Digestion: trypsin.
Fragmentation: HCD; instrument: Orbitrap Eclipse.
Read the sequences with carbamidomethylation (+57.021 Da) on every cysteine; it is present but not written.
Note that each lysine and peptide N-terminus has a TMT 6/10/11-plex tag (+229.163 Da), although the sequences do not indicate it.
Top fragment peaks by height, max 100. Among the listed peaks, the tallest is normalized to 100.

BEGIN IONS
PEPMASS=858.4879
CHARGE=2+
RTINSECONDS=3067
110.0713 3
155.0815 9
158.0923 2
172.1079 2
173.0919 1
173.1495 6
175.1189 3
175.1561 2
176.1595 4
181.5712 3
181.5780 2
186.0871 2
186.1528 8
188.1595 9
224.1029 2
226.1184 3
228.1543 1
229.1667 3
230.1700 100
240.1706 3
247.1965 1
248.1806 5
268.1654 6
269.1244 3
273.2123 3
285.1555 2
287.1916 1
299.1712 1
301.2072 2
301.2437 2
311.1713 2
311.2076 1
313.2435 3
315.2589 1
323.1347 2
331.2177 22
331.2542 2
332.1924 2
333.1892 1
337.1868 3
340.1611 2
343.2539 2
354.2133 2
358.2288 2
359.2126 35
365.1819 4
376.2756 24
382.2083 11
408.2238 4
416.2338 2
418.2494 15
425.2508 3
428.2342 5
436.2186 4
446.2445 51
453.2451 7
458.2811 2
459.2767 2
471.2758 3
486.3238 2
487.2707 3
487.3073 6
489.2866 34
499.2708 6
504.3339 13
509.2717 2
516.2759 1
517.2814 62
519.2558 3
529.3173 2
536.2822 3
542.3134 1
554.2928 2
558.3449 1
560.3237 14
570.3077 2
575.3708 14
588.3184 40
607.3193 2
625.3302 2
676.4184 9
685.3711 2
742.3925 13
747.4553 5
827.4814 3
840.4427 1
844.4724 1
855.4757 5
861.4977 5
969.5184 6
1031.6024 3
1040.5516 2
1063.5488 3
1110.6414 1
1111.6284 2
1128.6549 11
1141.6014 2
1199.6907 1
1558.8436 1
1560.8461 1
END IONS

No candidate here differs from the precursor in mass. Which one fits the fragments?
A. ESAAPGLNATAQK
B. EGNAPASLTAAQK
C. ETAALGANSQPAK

A, that is, ESAAPGLNATAQK.

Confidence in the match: 0.99
Peak annotations:
ion	m/z
tag ion	230.17
b3	517.28
b2	446.24
b4	588.32
b1	359.21
a3	489.29
y1	376.28
a1	331.22
a2	418.25
y3	575.37
a4	560.32
y2	504.33
b6	742.39
y9	1128.65
internal PGLN	382.21
y4	676.42
internal PG	155.08
internal PGLNA	453.25
b3-18	499.27
b8	969.52
internal PGL	268.17
y2-17	487.31
y6	861.50
y5	747.46
b2-18	428.23
b7	855.48
internal APG	226.12
y8	1031.60
a7	827.48
internal NA-28	158.09
b5	685.37
b4-18	570.31
y2-18	486.32
internal PGLNAT	554.29
internal NA	186.09
b10	1141.60
y9-17	1111.63
internal GLN	285.16
b9	1040.55
internal AT	173.09
y3-17	558.34
y9-18	1110.64
y10	1199.69
y6-17	844.47
internal LNA	299.17